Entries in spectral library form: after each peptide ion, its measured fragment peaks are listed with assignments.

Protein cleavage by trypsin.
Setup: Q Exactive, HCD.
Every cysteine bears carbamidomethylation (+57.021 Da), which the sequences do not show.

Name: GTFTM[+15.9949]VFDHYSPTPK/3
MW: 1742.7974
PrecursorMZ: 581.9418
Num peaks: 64
120.081 100 Imm-F
129.102 21 y1-H2O
130.086 6 y1-NH3
131.081 19 a2
136.076 14 Imm-Y
141.066 7 b2-H2O
147.113 14 y1
155.118 4
157.097 4 internal SP-CO
159.076 18 b2
159.091 4
171.113 3
175.118 4
176.107 13
177.102 4
185.092 5 internal SP
185.165 8
187.144 4
213.160 3
214.053 7
219.116 7
219.149 5
221.128 21 internal TF-CO
226.155 18 y2-H2O
231.113 4 internal TF-H2O
244.165 66 y2
249.090 13 internal TM[+15.9949]
249.123 7 internal TF
260.139 8
288.134 9 b3-H2O
301.129 4 internal HY
314.150 3
345.213 4 y3
348.158 6 internal TM[+15.9949]V
355.197 4
378.148 3 internal FTM[+15.9949]-H2O
396.159 4 internal FTM[+15.9949]
400.160 3 internal FDH
415.214 6 y7^2+
424.256 8 y4-H2O
442.265 8 y4
529.298 17 y5
537.257 4 y9-H2O^2+
546.260 6 y9^2+
595.796 9 y10^2+
619.318 4
637.314 8 y11-CH4SO^2+
669.313 8 y11^2+
678.832 3
687.838 8 y12-CH4SO^2+
688.339 9 y12-CH4SO^2+ 13C
692.361 11 y6
710.830 3 y12-H2O^2+
711.329 3 y12-NH3^2+
719.837 9 y12^2+
720.337 11 y12^2+ 13C
761.370 4 y13-CH4SO^2+
761.873 5 y13-CH4SO^2+ 13C
793.371 4 y13^2+
829.420 9 y7
926.434 3 y8-H2O
944.446 9 y8
1091.515 12 y9
1190.586 6 y10
Estimated probability: 0.99

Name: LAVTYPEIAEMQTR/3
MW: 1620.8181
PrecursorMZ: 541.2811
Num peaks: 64
120.081 100
129.102 24
130.086 9
136.076 62 Imm-Y
143.118 10 internal AV-CO
147.113 20
157.133 31 a2
158.092 8 y1-NH3
159.091 8
167.081 6
171.113 8 internal AV
173.092 12 internal AE-CO
173.128 16 internal VT-CO
175.119 32 y1
183.113 9 internal VT-H2O
185.128 42 b2
185.165 7
191.118 15
199.108 20 internal PE-CO
199.180 13
201.087 13 internal AE
201.123 19 internal VT
204.134 8
215.139 7
219.113 12
227.102 50 internal PE
233.165 8
237.123 12 internal TY-CO
249.159 12
254.150 14 internal AVT-H2O
258.159 6 y2-H2O
259.139 6 y2-NH3
260.106 7 internal MQ
265.118 7 internal TY
272.159 6 internal AVT
276.167 16 y2
277.154 7
284.197 8 b3
340.187 21 internal PEI
360.191 10
367.234 14 b4-H2O
378.203 6
385.242 6 b4
387.200 7 y3-NH3
390.166 8 internal YPE
404.225 23 y3
411.223 9 internal PEIA
417.213 7
431.228 18
445.250 10
449.240 14
520.312 9 a5
530.297 15 b5-H2O
535.265 68 y4
537.765 8 y9^2+
548.308 15 b5
558.337 9
646.297 7 y5-H2O
657.324 6
664.308 64 y5
735.344 100 y6
848.429 31 y7
977.470 10 y8
1074.525 17 y9
Estimated probability: 0.99